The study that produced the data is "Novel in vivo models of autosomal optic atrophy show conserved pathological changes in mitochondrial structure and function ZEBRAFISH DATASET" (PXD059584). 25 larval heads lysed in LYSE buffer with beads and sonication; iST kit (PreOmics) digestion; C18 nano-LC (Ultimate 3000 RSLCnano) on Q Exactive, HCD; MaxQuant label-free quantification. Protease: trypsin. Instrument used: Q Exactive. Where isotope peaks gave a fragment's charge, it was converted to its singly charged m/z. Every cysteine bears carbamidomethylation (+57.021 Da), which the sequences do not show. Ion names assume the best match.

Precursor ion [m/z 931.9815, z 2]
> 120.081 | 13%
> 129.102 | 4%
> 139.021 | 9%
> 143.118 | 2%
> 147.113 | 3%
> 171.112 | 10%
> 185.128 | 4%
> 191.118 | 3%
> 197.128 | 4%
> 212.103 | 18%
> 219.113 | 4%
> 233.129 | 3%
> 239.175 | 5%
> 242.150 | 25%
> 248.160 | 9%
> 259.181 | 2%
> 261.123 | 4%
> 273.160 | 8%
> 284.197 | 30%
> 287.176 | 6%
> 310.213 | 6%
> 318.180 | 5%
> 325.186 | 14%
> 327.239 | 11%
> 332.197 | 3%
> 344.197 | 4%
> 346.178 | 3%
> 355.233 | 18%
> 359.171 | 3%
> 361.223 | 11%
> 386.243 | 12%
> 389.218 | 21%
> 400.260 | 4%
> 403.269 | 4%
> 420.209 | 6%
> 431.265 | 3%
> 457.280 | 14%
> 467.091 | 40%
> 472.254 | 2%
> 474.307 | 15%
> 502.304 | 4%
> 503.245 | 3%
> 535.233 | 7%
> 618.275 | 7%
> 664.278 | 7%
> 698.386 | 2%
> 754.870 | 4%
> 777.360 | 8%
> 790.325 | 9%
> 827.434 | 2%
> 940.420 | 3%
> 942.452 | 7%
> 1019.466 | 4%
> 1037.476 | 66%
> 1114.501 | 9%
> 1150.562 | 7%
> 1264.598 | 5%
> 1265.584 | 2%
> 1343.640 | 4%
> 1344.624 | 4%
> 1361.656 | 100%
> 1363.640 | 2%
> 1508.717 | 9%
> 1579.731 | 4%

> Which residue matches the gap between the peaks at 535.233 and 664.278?
Peak-to-peak difference 129.045; matches glutamate (E), residue mass 129.043.

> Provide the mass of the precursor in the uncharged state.
1861.948 Da = 2 × (m/z − 1.00728).

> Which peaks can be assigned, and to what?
{"147.113": "y1", "248.160": "y2", "420.209": "y4", "535.233": "y5", "664.278": "y6", "777.360": "y7", "940.420": "y8", "1037.476": "y9", "1150.562": "y10", "1264.598": "y11", "1361.656": "y12", "1508.717": "y13", "754.870": "y13 2+", "171.112": "b2", "284.197": "b3", "355.233": "b4", "502.304": "b5", "129.102": "y1-H2O", "1019.466": "y9-H2O", "1343.640": "y12-H2O", "1344.624": "y12-NH3", "143.118": "a2", "327.239": "a4", "474.307": "a5", "185.128": "int(LA)", "191.118": "int(AF-CO)", "212.103": "int(PN)", "219.113": "int(AF)", "233.129": "int(PY-CO)", "242.150": "int(GLA)", "261.123": "int(PY)", "325.186": "int(PNL)", "332.197": "int(LAF)", "359.171": "int(FPN)", "389.218": "int(GLAF)", "472.254": "int(FPNL)", "618.275": "int(PYLED)", "698.386": "int(PNLPYL)", "120.081": "imm. F"}

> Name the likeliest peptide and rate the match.
- LGLAFPNLPYLEDGDTK: near certain

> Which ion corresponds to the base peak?
The signal at m/z 1361.656 is annotated y12: the last 12 residues (PNLPYLEDGDTK), charge 1+.